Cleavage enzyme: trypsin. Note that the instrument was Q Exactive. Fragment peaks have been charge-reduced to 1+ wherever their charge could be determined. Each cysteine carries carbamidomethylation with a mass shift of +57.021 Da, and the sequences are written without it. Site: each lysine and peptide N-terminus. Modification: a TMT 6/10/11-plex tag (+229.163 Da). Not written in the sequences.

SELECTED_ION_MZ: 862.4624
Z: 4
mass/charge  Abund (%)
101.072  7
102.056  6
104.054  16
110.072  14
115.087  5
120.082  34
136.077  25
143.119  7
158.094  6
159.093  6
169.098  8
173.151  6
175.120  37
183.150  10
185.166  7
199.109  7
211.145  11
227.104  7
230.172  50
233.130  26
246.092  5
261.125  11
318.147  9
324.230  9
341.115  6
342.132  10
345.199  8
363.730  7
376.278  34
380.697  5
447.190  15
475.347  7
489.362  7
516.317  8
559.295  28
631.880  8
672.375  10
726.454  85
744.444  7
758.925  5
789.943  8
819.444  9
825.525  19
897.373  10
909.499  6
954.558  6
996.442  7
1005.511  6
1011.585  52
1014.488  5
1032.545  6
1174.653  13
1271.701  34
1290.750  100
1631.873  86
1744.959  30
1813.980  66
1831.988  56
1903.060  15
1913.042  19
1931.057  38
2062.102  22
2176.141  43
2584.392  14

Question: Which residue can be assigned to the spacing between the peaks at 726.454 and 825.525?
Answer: With a residue mass of 99.068, valine (V) matches the gap of 99.071.

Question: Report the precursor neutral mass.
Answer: M = (m/z − 1.00728) × 4 = 3445.820 Da.

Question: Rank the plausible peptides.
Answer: DVDLFNKPEDISVMNPYGQ[Deamidated]VPILVER [99%]

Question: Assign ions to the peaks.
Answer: {"b7": 1290.750, "b10": 1631.873, "y6": 726.454, "b12-H2O": 1813.980, "b12": 1831.988, "y9": 1011.585, "whole tag": 230.172, "b15": 2176.141, "b13": 1931.057, "y1": 175.120, "y11": 1271.701, "immonium F": 120.082, "b11": 1744.959, "b3": 559.295, "internal PY-CO": 233.130, "immonium Y": 136.077, "b14": 2062.102, "b13-H2O": 1913.042, "y7": 825.525, "immonium M": 104.054, "internal PYGQ[Deamidated]": 447.190, "a13": 1903.060, "y10": 1174.653, "internal PY": 261.125, "internal PI": 211.145, "b4": 672.375, "internal PI-CO": 183.150, "internal PED": 342.132, "b5": 819.444, "internal PIL": 324.230, "internal SVM": 318.147, "y4": 516.317, "b1": 345.199, "internal PE-CO": 199.109, "internal PE": 227.104, "y6 2+": 363.730, "y1-NH3": 158.094, "y8": 954.558, "immonium E": 102.056, "internal MN": 246.092, "b9 2+": 758.925}

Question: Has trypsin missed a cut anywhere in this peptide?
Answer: None were missed.

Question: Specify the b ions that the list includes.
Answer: b1, b3, b4, b5, b7, b9, b10, b11, b12, b13, b14 and b15.

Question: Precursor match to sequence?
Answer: Calc. m/z 862.4625, error -0.1 ppm.

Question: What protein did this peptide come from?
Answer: Glutathione S-transferase (sspA, Q0K6A8), residues 31 to 56.